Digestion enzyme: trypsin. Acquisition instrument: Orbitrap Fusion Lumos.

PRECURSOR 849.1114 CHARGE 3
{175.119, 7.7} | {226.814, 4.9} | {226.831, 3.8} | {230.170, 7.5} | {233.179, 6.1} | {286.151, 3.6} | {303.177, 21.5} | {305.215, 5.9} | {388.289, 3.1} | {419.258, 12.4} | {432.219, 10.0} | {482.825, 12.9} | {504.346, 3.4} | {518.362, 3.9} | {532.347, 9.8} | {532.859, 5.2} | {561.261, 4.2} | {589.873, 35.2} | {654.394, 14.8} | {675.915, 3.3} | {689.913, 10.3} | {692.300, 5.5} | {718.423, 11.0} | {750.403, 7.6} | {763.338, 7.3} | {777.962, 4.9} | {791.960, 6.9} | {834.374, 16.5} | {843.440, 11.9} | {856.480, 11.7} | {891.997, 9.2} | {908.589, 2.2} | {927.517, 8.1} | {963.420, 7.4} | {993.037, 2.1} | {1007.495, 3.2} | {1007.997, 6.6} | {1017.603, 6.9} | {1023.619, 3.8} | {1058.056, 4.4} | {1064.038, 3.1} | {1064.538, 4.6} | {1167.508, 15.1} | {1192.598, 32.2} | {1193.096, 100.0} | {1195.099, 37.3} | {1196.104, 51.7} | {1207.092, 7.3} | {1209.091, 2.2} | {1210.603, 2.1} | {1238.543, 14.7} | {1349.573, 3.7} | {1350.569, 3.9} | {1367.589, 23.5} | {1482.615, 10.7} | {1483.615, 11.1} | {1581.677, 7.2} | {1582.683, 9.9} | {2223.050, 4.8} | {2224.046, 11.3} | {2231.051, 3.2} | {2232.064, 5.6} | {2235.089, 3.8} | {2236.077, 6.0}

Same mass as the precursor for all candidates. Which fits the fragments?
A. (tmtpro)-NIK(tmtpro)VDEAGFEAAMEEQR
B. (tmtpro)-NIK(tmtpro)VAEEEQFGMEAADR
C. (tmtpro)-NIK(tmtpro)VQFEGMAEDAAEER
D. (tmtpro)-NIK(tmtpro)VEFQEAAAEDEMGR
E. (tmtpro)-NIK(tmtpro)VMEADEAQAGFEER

A

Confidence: very high, 99%
Ion assignments:
ion	m/z
y1	175.12
y2	303.18
y3	432.22
y4	561.26
y5	692.30
y6	763.34
y7	834.37
y8	963.42
y10	1167.51
y11	1238.54
y12	1367.59
y13	1482.62
y14	1581.68
y15++	1007.50
y16++	1064.04
b1	419.26
b2	532.35
b3++	482.83
b5++	589.87
b6++	654.39
b7++	689.91
b8++	718.42
b9++	791.96
b10++	856.48
b11++	892.00
b12++	927.52
b13++	993.04
y2-NH3	286.15
y12-H2O	1349.57
y12-NH3	1350.57
a2	504.35
p-NH3+++	843.44
cleaved tag	305.22
y15++ isotope	1008.00
y16++ isotope	1064.54
y13 isotope	1483.62
y14 isotope	1582.68